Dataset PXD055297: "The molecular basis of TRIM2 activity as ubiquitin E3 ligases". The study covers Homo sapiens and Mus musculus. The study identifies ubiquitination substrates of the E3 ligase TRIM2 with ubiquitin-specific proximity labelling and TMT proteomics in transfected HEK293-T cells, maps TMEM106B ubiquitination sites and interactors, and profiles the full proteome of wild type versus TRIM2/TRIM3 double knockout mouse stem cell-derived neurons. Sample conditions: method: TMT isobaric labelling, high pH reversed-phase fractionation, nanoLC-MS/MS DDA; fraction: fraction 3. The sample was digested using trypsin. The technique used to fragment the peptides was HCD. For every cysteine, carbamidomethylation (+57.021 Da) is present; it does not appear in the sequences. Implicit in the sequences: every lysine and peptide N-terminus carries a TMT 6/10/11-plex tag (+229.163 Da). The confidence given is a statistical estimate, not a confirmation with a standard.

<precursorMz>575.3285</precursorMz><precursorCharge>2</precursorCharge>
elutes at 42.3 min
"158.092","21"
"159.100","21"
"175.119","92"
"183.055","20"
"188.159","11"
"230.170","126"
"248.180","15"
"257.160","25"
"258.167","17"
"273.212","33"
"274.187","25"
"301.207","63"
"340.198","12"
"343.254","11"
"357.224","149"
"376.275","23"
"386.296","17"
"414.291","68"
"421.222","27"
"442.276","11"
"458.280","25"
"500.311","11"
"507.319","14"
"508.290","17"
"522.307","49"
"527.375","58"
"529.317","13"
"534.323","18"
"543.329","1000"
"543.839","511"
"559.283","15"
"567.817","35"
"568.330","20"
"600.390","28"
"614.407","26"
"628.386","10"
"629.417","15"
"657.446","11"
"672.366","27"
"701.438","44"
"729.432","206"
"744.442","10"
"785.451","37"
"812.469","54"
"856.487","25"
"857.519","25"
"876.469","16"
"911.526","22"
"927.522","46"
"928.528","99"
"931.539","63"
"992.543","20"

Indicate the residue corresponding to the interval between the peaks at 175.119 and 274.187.
Gap 99.068: valine (V), residue mass 99.068.

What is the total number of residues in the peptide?
It contains 8 residues.

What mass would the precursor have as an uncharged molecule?
Mass (neutral) 1148.642 Da, computed as (m/z − 1.00728) × 2.

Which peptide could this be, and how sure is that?
1. ALLSDM[+15.9949]VR [very high, 99%]

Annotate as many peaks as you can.
- y1, 175.12
- y2, 274.19
- y3, 421.22
- b1, 301.21
- b2, 414.29
- b3, 527.38
- b4, 614.41
- b5, 729.43
- b6, 876.47
- y1-NH3, 158.09
- y2-NH3, 257.16
- y3-CH4SO, 357.22
- y5-CH4SO, 559.28
- y6-CH4SO, 672.37
- y7-CH4SO, 785.45
- b6-CH4SO, 812.47
- a1, 273.21
- a2, 386.30
- a5, 701.44
- parent-CH4SO 2+, 543.33
- cleaved tag, 230.17

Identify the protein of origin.
Transcription elongation regulator 1 (TCERG1, O14776, Homo sapiens), residues 905 to 912 (shared; other genes: 1).

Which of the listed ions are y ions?
y1, y2 and y3.

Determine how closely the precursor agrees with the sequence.
Computed m/z 575.3286, giving -0.2 ppm error.

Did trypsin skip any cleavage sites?
No.